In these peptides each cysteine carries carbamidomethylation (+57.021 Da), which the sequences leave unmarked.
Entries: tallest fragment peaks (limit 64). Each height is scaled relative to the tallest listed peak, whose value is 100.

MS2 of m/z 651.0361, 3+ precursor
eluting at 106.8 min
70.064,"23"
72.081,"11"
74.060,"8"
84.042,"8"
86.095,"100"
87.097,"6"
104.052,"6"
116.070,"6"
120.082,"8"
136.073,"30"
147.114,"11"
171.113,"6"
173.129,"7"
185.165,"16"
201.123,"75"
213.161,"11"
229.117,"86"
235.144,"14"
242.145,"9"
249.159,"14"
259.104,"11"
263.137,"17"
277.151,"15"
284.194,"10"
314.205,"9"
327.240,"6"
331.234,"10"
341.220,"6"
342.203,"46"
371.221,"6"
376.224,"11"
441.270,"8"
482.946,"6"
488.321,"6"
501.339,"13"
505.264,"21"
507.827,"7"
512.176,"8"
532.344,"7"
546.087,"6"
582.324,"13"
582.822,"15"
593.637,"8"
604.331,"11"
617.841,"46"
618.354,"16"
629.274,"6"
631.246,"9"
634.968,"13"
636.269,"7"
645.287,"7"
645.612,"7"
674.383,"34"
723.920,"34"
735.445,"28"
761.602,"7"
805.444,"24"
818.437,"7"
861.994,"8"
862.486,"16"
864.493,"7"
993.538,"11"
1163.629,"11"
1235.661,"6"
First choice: DLLYVIAGLEEPHGLAIK
Confidence: high
Modifications: none
Chemical formula: C91H147N21O26
Precursor mass error: +2.0 ppm
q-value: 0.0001
Stretches of unproven order: D1-L2, G8-L9, P12-H13, G14-L15, A16-I17
Fragment assignments:
imm. L/I: 86.095
b2: 229.117
a2: 201.123
b3: 342.203
y12²⁺: 617.841
y14²⁺: 723.920
y13²⁺: 674.383
imm. Y: 136.073
y7: 735.445
y15²⁺: 805.444
imm. P: 70.064
b4: 505.264
int(YV): 263.137
int(VI-CO): 185.165
int(LY): 277.151
y11²⁺ 13C: 582.822
int(LY-CO): 249.159
int(YV-CO): 235.144
y11²⁺: 582.324
y5: 501.339
int(LYV): 376.224
y11: 1163.629
y9: 993.538
imm. V: 72.081
b5: 604.331
int(VI): 213.161
y1: 147.114
y3: 331.234
int(VIA): 284.194
a3: 314.205
y16²⁺: 861.994
y1²⁺: 74.060
y8: 864.493
int(GL): 171.113
int(VIAG): 341.220
imm. L/I 13C: 87.097

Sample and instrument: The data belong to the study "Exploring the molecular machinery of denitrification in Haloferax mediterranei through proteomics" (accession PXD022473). Origin (species): Haloferax mediterranei ATCC 33500. Sample conditions: strain: R-4 (ATCC 33500); material: membrane fraction (detergent micelles); genotype: wild type; treatment: anaerobic with 50 mM nitrate (denitrifying); time: 6 days anaerobic incubation; medium: 20% salt water with 0.5% yeast extract; extract: Triton X-100 solubilised membrane proteins; method: reversed-phase peptide LC, positive ESI QTOF, Auto MS/MS. The digest was prepared with trypsin. Fragmentation: CID.